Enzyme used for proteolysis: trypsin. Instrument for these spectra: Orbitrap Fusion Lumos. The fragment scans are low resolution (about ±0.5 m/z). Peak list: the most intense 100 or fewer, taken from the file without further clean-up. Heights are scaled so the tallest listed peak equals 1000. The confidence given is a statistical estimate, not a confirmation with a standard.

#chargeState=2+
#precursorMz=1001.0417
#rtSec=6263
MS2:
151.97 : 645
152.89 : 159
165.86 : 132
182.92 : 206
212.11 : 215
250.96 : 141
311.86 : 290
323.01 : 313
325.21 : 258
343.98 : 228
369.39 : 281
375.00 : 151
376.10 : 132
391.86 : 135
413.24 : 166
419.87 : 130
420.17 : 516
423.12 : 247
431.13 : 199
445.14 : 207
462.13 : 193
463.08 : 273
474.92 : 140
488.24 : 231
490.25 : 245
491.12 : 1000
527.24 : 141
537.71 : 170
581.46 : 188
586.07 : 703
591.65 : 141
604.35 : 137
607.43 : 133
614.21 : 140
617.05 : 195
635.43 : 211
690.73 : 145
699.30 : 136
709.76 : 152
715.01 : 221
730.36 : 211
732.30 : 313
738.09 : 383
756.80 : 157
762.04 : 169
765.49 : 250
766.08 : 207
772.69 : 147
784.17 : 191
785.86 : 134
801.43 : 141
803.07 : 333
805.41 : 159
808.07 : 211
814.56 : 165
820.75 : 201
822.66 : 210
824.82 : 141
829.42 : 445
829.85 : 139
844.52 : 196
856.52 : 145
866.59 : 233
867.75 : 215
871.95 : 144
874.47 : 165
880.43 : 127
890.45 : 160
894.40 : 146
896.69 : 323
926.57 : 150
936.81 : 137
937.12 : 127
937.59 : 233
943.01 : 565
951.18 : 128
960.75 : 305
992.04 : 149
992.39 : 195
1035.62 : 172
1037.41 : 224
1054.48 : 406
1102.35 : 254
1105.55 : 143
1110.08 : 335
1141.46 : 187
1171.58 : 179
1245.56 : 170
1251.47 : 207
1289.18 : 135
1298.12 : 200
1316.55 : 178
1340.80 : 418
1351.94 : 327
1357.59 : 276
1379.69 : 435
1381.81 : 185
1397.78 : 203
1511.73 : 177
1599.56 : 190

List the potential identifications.
[Gln->pyro-Glu]-QPNPALGAQSPLNNDKLLK
How sure: high

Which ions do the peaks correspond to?
b3 323.01
b4 420.17
a5 463.08
b5 491.12
b6-H2O 586.07
b6 604.35
y11++ 635.43
y13++ 699.30
y6 730.36
b8 732.30
y7 844.52
y17++ 896.69
prec-H2O++ 992.04
y9 1054.48
y10 1141.46
y12 1340.80
y13 1397.78

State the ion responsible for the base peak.
That's b5 at m/z 491.12, in other words the first 5 residues (QPNPA), charge 1+.